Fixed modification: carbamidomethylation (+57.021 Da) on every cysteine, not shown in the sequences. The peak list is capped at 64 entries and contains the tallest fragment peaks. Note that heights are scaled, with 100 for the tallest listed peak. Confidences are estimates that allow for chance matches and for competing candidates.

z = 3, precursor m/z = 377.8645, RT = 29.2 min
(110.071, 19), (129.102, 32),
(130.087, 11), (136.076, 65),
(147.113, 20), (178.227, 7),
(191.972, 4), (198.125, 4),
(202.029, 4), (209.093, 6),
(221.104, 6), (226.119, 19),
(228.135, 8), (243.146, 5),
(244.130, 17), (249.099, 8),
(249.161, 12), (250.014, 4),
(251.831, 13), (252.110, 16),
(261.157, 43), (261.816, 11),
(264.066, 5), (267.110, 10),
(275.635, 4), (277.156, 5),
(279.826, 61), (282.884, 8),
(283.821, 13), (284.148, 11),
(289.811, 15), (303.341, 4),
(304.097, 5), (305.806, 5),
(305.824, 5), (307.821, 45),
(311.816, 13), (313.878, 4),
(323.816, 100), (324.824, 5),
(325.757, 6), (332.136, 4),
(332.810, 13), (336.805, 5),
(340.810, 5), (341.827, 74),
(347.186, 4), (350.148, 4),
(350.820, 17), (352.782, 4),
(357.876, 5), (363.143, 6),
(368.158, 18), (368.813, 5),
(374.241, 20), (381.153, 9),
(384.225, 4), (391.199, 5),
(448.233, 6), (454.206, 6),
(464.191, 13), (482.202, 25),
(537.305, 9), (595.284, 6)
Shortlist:
* TEHNIYINK (almost certain, 99%)
Modifications: none | Precursor error: -0.3 ppm | Bond coverage: 6 of 8 | Protein match: Eukaryotic translation initiation factor 3 subunit A (PBANKA_1428700, A0A509AUK4) | Observed mass: 1130.572 Da
Peak identities:
110.071  imm H
129.102  y1-18
130.087  y1-17
136.076  imm Y
147.113  y1
243.146  y2-18
244.130  y2-17
261.157  y2
350.148  b3-18
363.143  internal EHN-18
368.158  b3
374.241  y3
381.153  internal EHN
391.199  internal NIY
454.206  a4
464.191  b4-18
482.202  b4
537.305  y4
595.284  b5

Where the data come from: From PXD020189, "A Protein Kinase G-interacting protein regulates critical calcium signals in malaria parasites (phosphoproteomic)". Species of origin: Plasmodium berghei ANKA. Conditions of this sample: strain: ANKA. Protease used: trypsin. The spectra were recorded on Orbitrap Fusion Lumos.